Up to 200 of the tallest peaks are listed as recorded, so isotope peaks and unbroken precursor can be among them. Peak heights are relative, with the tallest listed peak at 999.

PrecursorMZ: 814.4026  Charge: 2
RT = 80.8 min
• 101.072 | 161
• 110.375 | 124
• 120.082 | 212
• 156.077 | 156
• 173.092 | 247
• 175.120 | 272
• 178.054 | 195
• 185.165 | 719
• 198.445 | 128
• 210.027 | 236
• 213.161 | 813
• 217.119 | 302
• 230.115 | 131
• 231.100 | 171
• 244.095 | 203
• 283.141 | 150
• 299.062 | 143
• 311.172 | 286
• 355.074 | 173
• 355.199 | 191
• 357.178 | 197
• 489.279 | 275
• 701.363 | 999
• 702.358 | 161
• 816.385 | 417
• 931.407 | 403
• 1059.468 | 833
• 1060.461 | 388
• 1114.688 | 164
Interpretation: VLADGIQDDPDNVTR 99%
Modifications: none
Formula: C67H110N20O27
Calculated monoisotopic mass: 1626.7849 Da
Precursor mass error: +3.5 ppm
Cleavages seen: 7 of 14
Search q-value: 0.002
Specificity: one end was not made by the enzyme
Labelled peaks: 101.07 (immonium Q), 175.12 (y1), 185.17 (a2), 213.16 (b2), 244.10 (int QD), 357.18 (int IQD), 489.28 (y4), 701.36 (y6), 816.39 (y7), 931.41 (y8), 1059.47 (y9)

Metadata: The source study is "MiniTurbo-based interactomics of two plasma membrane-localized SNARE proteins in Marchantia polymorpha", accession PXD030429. The sample derives from Marchantia polymorpha. The peptides come from proteins digested with trypsin. MS/MS on Q Exactive, fragmentation by HCD.